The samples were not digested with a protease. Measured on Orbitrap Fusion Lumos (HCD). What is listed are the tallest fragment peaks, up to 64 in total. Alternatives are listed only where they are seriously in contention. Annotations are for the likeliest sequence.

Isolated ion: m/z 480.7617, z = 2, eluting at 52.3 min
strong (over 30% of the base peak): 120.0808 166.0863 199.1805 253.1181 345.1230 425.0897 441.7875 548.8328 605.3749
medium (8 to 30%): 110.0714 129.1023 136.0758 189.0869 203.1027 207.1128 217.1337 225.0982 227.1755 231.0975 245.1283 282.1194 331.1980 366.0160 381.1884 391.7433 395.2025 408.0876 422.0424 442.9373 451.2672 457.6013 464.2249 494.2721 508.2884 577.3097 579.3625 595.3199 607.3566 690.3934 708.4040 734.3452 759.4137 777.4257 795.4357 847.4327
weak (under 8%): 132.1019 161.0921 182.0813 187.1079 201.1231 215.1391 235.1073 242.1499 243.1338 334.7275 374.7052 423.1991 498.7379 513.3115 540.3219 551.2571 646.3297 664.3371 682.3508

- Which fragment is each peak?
  110.0714 -> imm. H; 120.0808 -> imm. F; 166.0863 -> y1+; 199.1805 -> a2+; 217.1337 -> b4-H2O++; 227.1755 -> b2+; 235.1073 -> y2-H2O+; 253.1181 -> y2+; 282.1194 -> int SHG; 381.1884 -> int SHGV; 395.2025 -> int LSHG; 451.2672 -> b4+; 508.2884 -> b5+; 579.3625 -> a6+; 607.3566 -> b6+; 690.3934 -> b7-H2O+; 708.4040 -> b7+; 734.3452 -> y7+; 777.4257 -> b8-H2O+; 795.4357 -> b8+; 847.4327 -> y8+

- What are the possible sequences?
  ILSHGVTSF - 99%

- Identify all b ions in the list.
  b2, b4, b5, b6, b7 and b8.

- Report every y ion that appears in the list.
  y1, y2, y7 and y8.